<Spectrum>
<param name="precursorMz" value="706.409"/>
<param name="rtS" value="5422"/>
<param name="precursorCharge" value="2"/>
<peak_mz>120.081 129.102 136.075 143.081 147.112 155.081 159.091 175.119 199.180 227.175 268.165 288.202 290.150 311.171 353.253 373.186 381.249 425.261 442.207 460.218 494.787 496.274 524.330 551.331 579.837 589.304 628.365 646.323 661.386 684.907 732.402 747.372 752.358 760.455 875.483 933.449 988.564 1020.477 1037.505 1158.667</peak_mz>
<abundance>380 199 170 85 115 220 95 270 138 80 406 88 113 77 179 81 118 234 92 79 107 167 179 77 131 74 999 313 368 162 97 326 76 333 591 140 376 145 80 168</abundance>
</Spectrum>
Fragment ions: [(175.119, "y1"), (288.202, "y2"), (425.261, "y3"), (524.330, "y4"), (661.386, "y5"), (760.455, "y6"), (875.483, "y7"), (988.564, "y8"), (494.787, "y8++"), (551.331, "y9++"), (1158.667, "y10"), (579.837, "y10++"), (628.365, "y11++"), (311.171, "b3"), (129.102, "a1"), (155.081, "int PG"), (199.180, "int LI-CO"), (227.175, "int LI"), (268.165, "int PGL"), (381.249, "int PGLI"), (496.274, "int PGLID")]
Putative peptide: (carb)-LPGLIDVHVHLR (99%)
Modifications: carbamylation on the N-terminus
Calculated mass: 1410.8096 Da
Intensity explained: 66%
Bonds covered: 11 of 11
Neutral mass: 1410.803 Da
Stretches of unproven order: none

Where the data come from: The specimen is from Homo sapiens. The sample: run type: fraction series; strain: HEK293; material: cells; dose: 1 mg peptide; fraction: 04. Enzymatic digestion was performed using trypsin. Precursor fragmentation: HCD.